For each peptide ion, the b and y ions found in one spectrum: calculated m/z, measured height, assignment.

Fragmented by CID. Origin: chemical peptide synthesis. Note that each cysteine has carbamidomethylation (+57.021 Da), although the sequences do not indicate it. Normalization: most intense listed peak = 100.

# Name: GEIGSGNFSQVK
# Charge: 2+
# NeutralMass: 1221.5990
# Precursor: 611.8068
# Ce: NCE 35
m/z  intensità  assegnazione
187.071  3.0  b2
246.181  5.0  y2
300.155  7.0  b3
357.177  5.0  b4
374.240  3.0  y3
433.722  1.0  y8^2
444.209  6.0  b5
461.272  17.0  y4
462.233  5.0  y9^2
501.230  4.0  b6
518.775  100.0  y10^2
583.296  2.0  y11^2
722.383  8.0  y6
762.342  7.0  b8
779.405  27.0  y7
849.374  3.0  b9
866.437  22.0  y8
923.458  64.0  y9
977.432  7.0  b10
1036.542  7.0  y10
1076.501  12.0  b11

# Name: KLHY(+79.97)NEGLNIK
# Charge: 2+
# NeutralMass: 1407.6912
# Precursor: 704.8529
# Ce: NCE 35
m/z  intensità  assegnazione
242.186  3.0  b2
260.197  4.0  y2
374.240  9.0  y3
379.245  5.0  b3
461.695  2.0  b7^2
487.324  3.0  y4
518.237  6.0  b8^2
544.345  18.0  y5
575.258  52.0  b9^2
584.263  100.0  y9^2
622.275  10.0  b4
631.800  37.0  b10^2
640.805  47.0  y10^2
673.388  7.0  y6
736.318  3.0  b5
787.431  10.0  y7
865.360  12.0  b6
922.382  3.0  b7
1030.460  25.0  y8
1035.466  16.0  b8
1149.509  15.0  b9
1167.519  11.0  y9
1262.593  11.0  b10
1280.604  6.0  y10

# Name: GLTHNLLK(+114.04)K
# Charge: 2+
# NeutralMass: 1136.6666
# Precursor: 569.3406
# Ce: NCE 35
m/z  intensità  assegnazione
171.113  1.0  b2
262.135  2.0  b5^2
272.160  5.0  b3
365.235  3.0  y5^2
375.219  6.0  b7^2
389.251  46.0  y2
409.219  15.0  b4
433.764  100.0  y6^2
484.288  100.0  y7^2
496.288  28.0  b8^2
502.335  36.0  y3
523.262  20.0  b5
540.830  51.0  y8^2
615.419  35.0  y4
636.346  25.0  b6
729.462  82.0  y5
749.430  40.0  b7
866.521  29.0  y6
967.568  12.0  y7
991.568  48.0  b8